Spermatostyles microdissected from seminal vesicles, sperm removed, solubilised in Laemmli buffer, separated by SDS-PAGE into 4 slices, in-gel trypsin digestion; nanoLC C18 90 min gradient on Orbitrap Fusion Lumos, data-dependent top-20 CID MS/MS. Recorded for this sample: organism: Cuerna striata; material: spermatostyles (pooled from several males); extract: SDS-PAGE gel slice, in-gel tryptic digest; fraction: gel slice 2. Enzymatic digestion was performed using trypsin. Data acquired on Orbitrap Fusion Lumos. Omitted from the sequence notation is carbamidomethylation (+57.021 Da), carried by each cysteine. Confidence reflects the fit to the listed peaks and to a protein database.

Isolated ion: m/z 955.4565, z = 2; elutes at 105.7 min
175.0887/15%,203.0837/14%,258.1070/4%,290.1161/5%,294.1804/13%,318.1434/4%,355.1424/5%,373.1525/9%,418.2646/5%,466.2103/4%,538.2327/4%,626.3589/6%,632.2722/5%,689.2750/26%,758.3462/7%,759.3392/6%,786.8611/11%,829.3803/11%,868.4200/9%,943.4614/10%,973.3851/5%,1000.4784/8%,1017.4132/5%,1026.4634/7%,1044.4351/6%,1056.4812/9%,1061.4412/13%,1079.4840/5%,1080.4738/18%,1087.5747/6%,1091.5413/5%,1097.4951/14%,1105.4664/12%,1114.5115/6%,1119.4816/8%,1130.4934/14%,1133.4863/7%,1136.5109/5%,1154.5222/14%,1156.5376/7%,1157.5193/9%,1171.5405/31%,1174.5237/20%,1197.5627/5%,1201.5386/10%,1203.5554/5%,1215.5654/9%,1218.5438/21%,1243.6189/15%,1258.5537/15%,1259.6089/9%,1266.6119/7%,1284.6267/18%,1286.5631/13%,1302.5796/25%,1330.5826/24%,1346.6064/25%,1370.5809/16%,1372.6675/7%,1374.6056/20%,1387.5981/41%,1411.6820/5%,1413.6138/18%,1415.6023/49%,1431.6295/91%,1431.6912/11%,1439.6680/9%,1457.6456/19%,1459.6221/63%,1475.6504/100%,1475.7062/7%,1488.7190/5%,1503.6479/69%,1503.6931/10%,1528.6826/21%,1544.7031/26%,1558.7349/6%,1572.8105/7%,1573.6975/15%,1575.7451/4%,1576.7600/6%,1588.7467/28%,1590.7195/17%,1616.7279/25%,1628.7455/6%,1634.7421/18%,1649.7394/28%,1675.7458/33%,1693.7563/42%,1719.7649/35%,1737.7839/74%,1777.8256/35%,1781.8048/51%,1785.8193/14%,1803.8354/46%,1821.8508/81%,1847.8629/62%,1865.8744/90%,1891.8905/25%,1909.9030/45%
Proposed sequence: MASTFIGNTTAIQELFK plus a calcium ion in place of two protons (+37.947 Da), site not determined, doubtful, 30%
Peak assignments: a2 175.0887, b2 203.0837, b3 290.1161, y2 294.1804, b4-H2O 373.1525, b5 538.2327, y7-H2O 868.4200, y11 1259.6089, y12 1372.6675, a14 1475.6504, b14 1503.6479, b15 1616.7279, precursor 1909.9030